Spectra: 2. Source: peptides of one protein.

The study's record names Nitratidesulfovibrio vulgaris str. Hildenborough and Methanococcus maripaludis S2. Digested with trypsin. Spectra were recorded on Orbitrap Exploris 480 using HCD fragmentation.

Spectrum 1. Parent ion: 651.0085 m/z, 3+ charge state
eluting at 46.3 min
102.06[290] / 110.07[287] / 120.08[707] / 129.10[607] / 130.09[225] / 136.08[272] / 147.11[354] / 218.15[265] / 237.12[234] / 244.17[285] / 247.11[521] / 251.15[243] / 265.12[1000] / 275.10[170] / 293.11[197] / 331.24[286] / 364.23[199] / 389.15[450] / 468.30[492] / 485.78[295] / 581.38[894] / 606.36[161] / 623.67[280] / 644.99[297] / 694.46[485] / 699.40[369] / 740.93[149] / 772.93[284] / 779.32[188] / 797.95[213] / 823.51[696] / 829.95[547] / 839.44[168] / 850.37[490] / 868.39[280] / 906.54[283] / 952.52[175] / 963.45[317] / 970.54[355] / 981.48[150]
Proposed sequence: EYNFKDALM(+15.99)EIIHLAK
Posterior probability: 99%
Peak identities: 147.11 = y1 +K, 218.15 = y2 +A, 331.24 = y3 +L, 468.30 = y4 +H, 581.38 = y5 +I, 694.46 = y6 +I, 823.51 = y7 +E, 970.54 = y8 +M(+15.99), 485.78 = y8++, 699.40 = y12++, 772.93 = y13++ +F, 829.95 = y14++ +N, 293.11 = b2 +EY, 868.39 = b7, 981.48 = b8 +L, 129.10 = y1-H2O, 130.09 = y1-NH3, 906.54 = y8-CH4SO, 952.52 = y8-H2O, 740.93 = y13-CH4SO++, 797.95 = y14-CH4SO++, 275.10 = b2-H2O, 389.15 = b3-H2O, 850.37 = b7-H2O, 963.45 = b8-H2O, 102.06 = a1, 265.12 = a2, 251.15 = internal-IH, 364.23 = internal-IIH, 110.07 = H immonium, 120.08 = F immonium, 136.08 = Y immonium

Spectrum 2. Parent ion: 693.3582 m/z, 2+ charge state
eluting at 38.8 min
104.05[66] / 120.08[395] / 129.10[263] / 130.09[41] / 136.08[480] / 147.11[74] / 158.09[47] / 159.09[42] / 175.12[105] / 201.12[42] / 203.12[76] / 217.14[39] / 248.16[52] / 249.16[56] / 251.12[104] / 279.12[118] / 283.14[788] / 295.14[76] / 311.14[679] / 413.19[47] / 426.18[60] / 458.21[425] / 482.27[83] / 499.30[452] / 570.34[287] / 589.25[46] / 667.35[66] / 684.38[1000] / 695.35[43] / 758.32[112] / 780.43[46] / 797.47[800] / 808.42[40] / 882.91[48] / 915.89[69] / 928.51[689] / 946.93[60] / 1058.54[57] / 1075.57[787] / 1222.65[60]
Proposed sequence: YFFMINAPLNR
Posterior probability: 99%
Peak identities: 175.12 = y1 +R, 499.30 = y4 +PLN, 570.34 = y5 +A, 684.38 = y6 +N, 797.47 = y7 +I, 928.51 = y8 +M, 1075.57 = y9 +F, 1222.65 = y10 +F, 311.14 = b2 +YF, 458.21 = b3 +F, 589.25 = b4 +M, 158.09 = y1-NH3, 482.27 = y4-NH3, 667.35 = y6-NH3, 780.43 = y7-NH3, 1058.54 = y9-NH3, 283.14 = a2, 251.12 = internal-FM-CO, 279.12 = internal-FM, 295.14 = internal-FF, 426.18 = internal-FFM, 104.05 = M immonium, 120.08 = F immonium, 136.08 = Y immonium

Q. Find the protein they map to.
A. Methionine--tRNA ligase (metG, Q6M0E5, Methanococcus maripaludis).

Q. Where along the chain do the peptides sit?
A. YFFMINAPLNR (348-358), EYNFKDALMEIIHLAK (429-444).

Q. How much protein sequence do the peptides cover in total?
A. 27 of its 663 residues (4%).